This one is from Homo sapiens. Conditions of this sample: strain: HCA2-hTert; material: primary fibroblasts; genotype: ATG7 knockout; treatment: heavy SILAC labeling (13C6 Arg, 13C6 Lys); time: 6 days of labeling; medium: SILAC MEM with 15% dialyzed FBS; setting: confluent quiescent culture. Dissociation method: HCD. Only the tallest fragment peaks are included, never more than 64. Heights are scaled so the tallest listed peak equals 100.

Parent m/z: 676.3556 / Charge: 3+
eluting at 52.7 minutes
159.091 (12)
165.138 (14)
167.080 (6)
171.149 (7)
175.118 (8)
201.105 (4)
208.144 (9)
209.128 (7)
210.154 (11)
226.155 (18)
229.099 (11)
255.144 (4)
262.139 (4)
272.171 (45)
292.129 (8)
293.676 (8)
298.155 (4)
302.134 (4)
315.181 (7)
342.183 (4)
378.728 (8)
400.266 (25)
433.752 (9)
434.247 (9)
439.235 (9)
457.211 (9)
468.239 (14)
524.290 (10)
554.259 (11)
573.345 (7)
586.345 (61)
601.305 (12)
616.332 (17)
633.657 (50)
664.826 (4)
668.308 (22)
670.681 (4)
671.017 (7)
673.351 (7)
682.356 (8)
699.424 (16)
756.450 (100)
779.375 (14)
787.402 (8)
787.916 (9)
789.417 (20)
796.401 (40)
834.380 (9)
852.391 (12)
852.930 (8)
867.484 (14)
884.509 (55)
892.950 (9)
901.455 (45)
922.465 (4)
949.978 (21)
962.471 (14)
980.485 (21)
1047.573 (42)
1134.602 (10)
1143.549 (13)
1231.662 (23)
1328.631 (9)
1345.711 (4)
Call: KPPMIDNPSYQGIWKPR
Posterior probability: 0.99
Mods: none | Chemical formula: C93H143N25O24S | Mass error: -0.4 ppm | Cleavages seen: 15 of 16 | Source protein: Calnexin (CANX, P27824) | Residues: 384-400 | Species: Homo sapiens | Precursor neutral mass: 2026.045 Da | Residues the ladder does not order: I5-D6
Fragment ions: 175.118 -> y1, 272.171 -> y2, 400.266 -> y3, 586.345 -> y4, 293.676 -> y4^2, 699.424 -> y5, 756.450 -> y6, 378.728 -> y6^2, 884.509 -> y7, 1047.573 -> y8, 524.290 -> y8^2, 1134.602 -> y9, 1231.662 -> y10, 616.332 -> y10^2, 673.351 -> y11^2, 787.402 -> y13^2, 852.930 -> y14^2, 901.455 -> y15^2, 601.305 -> y15^3, 949.978 -> y16^2, 633.657 -> y16^3, 226.155 -> b2, 682.356 -> b6, 796.401 -> b7, 980.485 -> b9, 1143.549 -> b10, 1328.631 -> b12, 255.144 -> y2-NH3, 867.484 -> y7-NH3, 434.247 -> y7-NH3^2, 208.144 -> b2-H2O, 209.128 -> b2-NH3, 779.375 -> b7-NH3, 962.471 -> b9-H2O, 670.681 -> parent-NH3^3, 201.105 -> PM-CO internal, 229.099 -> PM internal, 292.129 -> YQ internal, 315.181 -> WK internal, 342.183 -> PMI internal, 439.235 -> PPMI internal, 457.211 -> PMID internal, 668.308 -> PPMIDN internal, 159.091 -> Imm-W, 671.017 -> parent-NH3^3 M+1